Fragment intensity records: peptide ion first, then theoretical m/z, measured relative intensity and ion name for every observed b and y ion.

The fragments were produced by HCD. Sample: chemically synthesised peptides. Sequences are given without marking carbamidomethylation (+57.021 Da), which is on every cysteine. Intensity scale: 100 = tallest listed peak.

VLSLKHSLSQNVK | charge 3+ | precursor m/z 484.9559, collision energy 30
147.1128   10.4 y1 / 213.1598   16.2 b2 / 246.1812   3.1 y2 / 288.1610   0.7 y5²⁺ / 300.1918   1.5 b3 / 339.7185   0.5 b6²⁺
360.2242   3.1 y3 / 383.2345   1.1 b7²⁺ / 388.2191   0.7 y7²⁺ / 456.7485   17.5 y8²⁺ / 488.2827   1.8 y4 / 520.7960   18.1 y9²⁺
575.3148   16.7 y5 / 577.3380   8.5 y10²⁺ / 604.3433   4.8 b11²⁺ / 620.8541   100.0 y11²⁺ / 677.3961   49.1 y12²⁺ / 688.3988   7.7 y6
775.4308   21.2 y7 / 912.4897   25.1 y8 / 1040.5847   2.7 y9 / 1207.6793   0.9 b11

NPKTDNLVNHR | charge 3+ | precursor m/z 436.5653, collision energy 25
156.5926   0.9 y2²⁺ / 175.1190   7.7 y1 / 212.1030   2.2 b2 / 213.6140   4.6 y3²⁺ / 263.1483   9.7 y4²⁺ / 278.6399   0.8 b5²⁺
312.1779   8.5 y2 / 319.6903   6.0 y5²⁺ / 335.6614   6.2 b6²⁺ / 340.1979   2.0 b3 / 376.7117   6.3 y6²⁺ / 392.2034   5.4 b7²⁺
426.2208   100.0 y3 / 434.2252   2.0 y7²⁺ / 441.2456   0.4 b4 / 441.7376   1.2 b8²⁺ / 484.7491   17.0 y8²⁺ / 525.2892   54.8 y4
548.7965   14.6 y9²⁺ / 556.2725   6.4 b5 / 597.3229   32.2 y10²⁺ / 638.3733   4.0 y5 / 670.3155   40.5 b6 / 752.4162   1.4 y6
783.3995   28.2 b7 / 867.4431   0.3 y7 / 882.4680   1.2 b8 / 968.4908   1.8 y8

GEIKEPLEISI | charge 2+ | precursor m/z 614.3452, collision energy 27
132.1019   13.2 y1 / 187.0713   7.1 b2 / 219.1339   86.8 y2 / 300.1554   4.2 b3 / 332.2180   9.9 y3 / 384.2185   1.3 b7²⁺
428.2504   2.5 b4 / 448.7398   16.2 b8²⁺ / 461.2606   1.9 y4 / 505.2819   11.0 b9²⁺ / 521.3132   1.1 y9²⁺ / 548.7979   18.9 b10²⁺
557.2930   11.1 b5 / 654.3457   2.3 b6 / 671.3974   4.1 y6 / 767.4298   14.4 b7 / 800.4400   2.2 y7 / 896.4724   100.0 b8
928.5350   7.3 y8 / 1009.5565   68.3 b9 / 1041.6190   3.3 y9 / 1096.5885   11.8 b10

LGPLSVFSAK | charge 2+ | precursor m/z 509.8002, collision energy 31
147.1128   2.6 y1 / 171.1128   6.6 b2 / 218.1499   2.3 y2 / 268.1656   9.4 b3 / 305.1819   5.6 y3 / 376.2211   0.3 y7²⁺
381.2496   1.0 b4 / 424.7475   100.0 y8²⁺ / 452.2504   10.3 y4 / 453.2582   13.5 y9²⁺ / 551.3188   9.8 y5 / 638.3508   66.8 y6
751.4349   29.4 y7 / 848.4876   16.2 y8 / 905.5091   32.2 y9

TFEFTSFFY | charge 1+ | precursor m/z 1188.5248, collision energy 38
182.0812   2.5 y1 / 249.1234   100.0 b2 / 329.1496   6.3 y2 / 378.1660   31.3 b3 / 525.2344   2.5 b4 / 563.2500   0.5 y4
626.2820   0.4 b5 / 713.3141   0.3 b6

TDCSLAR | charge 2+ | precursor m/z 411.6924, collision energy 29
175.1190   25.8 y1 / 217.0819   27.1 b2 / 246.1561   14.1 y2 / 303.6550   13.0 y5²⁺ / 359.2401   16.7 y3 / 377.1125   2.4 b3
446.2722   47.0 y4 / 606.3028   100.0 y5 / 721.3298   38.4 y6

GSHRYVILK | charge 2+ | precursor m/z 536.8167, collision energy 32
147.1128   54.8 y1 / 260.1969   40.3 y2 / 282.1197   4.0 b3 / 301.1457   6.6 b5²⁺ / 350.6799   46.9 b6²⁺ / 373.2809   10.9 y3
407.2219   37.6 b7²⁺ / 438.2208   6.1 b4 / 463.7640   8.7 b8²⁺ / 464.7900   3.7 y7²⁺ / 601.2841   7.9 b5 / 700.3525   53.6 b6
813.4366   100.0 b7 / 926.5207   51.0 b8

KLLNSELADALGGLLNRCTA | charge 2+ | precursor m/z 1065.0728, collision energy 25
242.1863   7.2 b2 / 351.1333   3.3 y3 / 355.2704   22.6 b3 / 469.3133   11.7 b4 / 507.2344   14.8 y4 / 556.3453   9.6 b5
621.2773   33.2 y5 / 685.3879   29.3 b6 / 734.3614   30.0 y6 / 798.4720   42.0 b7 / 847.4454   9.7 y7 / 869.5091   40.6 b8
890.0098   27.1 b17²⁺ / 904.4669   33.1 y8 / 944.4833   30.4 y18²⁺ / 961.4884   95.4 y9 / 970.0251   30.1 b18²⁺ / 984.5360   100.0 b9
1001.0253   15.8 y19²⁺ / 1020.5490   92.3 b19²⁺ / 1055.5731   33.0 b10 / 1074.5724   36.6 y10 / 1145.6095   80.4 y11 / 1168.6572   38.9 b11
1225.6787   10.1 b12 / 1260.6365   30.7 y12 / 1331.6736   23.5 y13 / 1395.7842   4.8 b14 / 1444.7577   6.3 y14

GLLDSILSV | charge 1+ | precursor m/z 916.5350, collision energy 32
171.1128   15.7 b2 / 205.1183   22.2 y2 / 284.1969   47.2 b3 / 399.2238   68.8 b4 / 486.2558   100.0 b5 / 599.3399   42.4 b6

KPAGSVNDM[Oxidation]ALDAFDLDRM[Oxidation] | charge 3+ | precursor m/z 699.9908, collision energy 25
166.0532   43.4 y1 / 226.1550   5.6 b2 / 322.1544   8.4 y2 / 385.1956   7.2 b8²⁺ / 406.6840   11.0 y6²⁺ / 437.1813   24.4 y3
458.7133   40.5 b9²⁺ / 494.2318   51.1 b10²⁺ / 540.3140   6.9 b6 / 550.2654   32.7 y4 / 550.7739   16.3 b11²⁺ / 556.2581   9.1 y9²⁺
608.2874   76.6 b12²⁺ / 643.8059   30.1 b13²⁺ / 654.3569   8.3 b7 / 665.2923   74.7 y5 / 665.2943   74.7 y11²⁺ / 717.3401   6.2 b14²⁺
769.3839   13.5 b8 / 774.8536   12.7 b15²⁺ / 812.3607   76.7 y6 / 883.3978   46.3 y7 / 916.4193   15.3 b9 / 966.9597   8.6 b18²⁺
987.4564   48.0 b10 / 998.4247   100.0 y8 / 1100.5405   8.1 b11 / 1111.5088   12.4 y9

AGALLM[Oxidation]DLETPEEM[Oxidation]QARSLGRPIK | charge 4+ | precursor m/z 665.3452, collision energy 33
129.0659   8.2 b2 / 147.1128   13.0 y1 / 200.1030   22.9 b3 / 313.1870   15.1 b4 / 357.2496   1.5 y3 / 426.2711   9.3 b5
543.2910   77.2 y14³⁺ / 563.3462   2.6 y10²⁺ / 573.3065   5.9 b6 / 576.9736   7.1 y15³⁺ / 636.8639   5.0 y11²⁺ / 688.3334   18.8 b7
701.3852   21.0 y12²⁺ / 765.9065   21.4 y13²⁺ / 801.4175   8.9 b8 / 814.4329   100.0 y14²⁺ / 864.9567   27.1 y15²⁺ / 929.4780   16.5 y16²⁺
930.4601   13.7 b9 / 986.0200   3.3 y17²⁺ / 1043.5334   5.9 y18²⁺

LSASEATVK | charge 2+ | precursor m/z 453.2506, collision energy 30
147.1128   15.7 y1 / 201.1234   34.6 b2 / 246.1812   6.5 y2 / 347.2289   7.4 y3 / 396.7085   1.6 y8²⁺ / 418.2660   9.6 y4
547.3086   8.5 y5 / 559.2722   2.1 b6 / 634.3406   37.0 y6 / 705.3777   84.4 y7 / 792.4098   100.0 y8

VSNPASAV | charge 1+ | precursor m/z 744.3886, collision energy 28
118.0863   0.3 y1 / 187.1077   1.4 b2 / 189.1234   0.5 y2 / 276.1554   4.5 y3 / 301.1506   11.9 b3 / 347.1925   1.2 y4
398.2034   10.4 b4 / 444.2453   100.0 y5 / 469.2405   18.8 b5 / 556.2725   13.0 b6 / 558.2882   9.8 y6 / 627.3097   21.2 b7
645.3203   1.4 y7

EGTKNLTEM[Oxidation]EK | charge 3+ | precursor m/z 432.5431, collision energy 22
147.1128   2.7 y1 / 187.0713   0.9 b2 / 212.0990   0.5 y3²⁺ / 276.1554   3.4 y2 / 276.6203   3.8 y4²⁺ / 327.1442   18.5 y5²⁺
372.6980   0.8 b7²⁺ / 383.6862   5.5 y6²⁺ / 416.2140   0.8 b4 / 423.1908   18.1 y3 / 440.7077   0.8 y7²⁺ / 504.7552   4.6 y8²⁺
530.2569   1.7 b5 / 552.2334   100.0 y4 / 555.2790   6.3 y9²⁺ / 583.7897   8.9 y10²⁺ / 643.3409   2.5 b6 / 653.2811   84.8 y5
766.3651   1.8 y6